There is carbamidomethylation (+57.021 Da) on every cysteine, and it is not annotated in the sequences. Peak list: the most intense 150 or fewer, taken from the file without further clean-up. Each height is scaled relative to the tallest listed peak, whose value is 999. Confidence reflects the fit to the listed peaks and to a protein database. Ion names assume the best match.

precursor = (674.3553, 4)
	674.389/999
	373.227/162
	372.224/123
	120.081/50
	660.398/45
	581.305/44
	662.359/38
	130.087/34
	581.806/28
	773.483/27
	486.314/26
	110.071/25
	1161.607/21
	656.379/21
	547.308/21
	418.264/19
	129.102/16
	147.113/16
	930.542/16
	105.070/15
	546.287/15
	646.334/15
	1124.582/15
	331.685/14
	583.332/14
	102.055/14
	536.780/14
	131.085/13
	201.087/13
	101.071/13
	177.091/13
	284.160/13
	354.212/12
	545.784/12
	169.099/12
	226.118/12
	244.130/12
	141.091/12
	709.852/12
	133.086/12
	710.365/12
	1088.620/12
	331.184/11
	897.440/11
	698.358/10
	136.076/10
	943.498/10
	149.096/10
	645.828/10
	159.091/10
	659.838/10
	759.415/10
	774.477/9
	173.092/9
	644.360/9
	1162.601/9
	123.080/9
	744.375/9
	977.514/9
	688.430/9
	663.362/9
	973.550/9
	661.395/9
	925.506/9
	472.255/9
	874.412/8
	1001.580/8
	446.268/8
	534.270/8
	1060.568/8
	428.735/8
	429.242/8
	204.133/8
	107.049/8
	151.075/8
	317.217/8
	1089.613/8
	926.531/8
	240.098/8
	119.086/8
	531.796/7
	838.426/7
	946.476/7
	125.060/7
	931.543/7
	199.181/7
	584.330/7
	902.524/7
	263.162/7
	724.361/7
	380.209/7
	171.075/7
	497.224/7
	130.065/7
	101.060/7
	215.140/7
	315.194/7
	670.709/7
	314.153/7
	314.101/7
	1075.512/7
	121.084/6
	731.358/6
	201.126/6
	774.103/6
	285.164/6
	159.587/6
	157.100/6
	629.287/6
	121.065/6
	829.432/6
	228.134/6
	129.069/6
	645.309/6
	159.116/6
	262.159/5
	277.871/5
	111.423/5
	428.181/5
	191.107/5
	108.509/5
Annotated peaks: no ion series assigned
Ranked matches: no peptide assigned

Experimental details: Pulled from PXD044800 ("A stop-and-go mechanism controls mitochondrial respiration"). Sample organism: Saccharomyces cerevisiae. Sample conditions: material: mitochondria. The protease used was trypsin. The experiment used Orbitrap Exploris 480 as its mass spectrometer.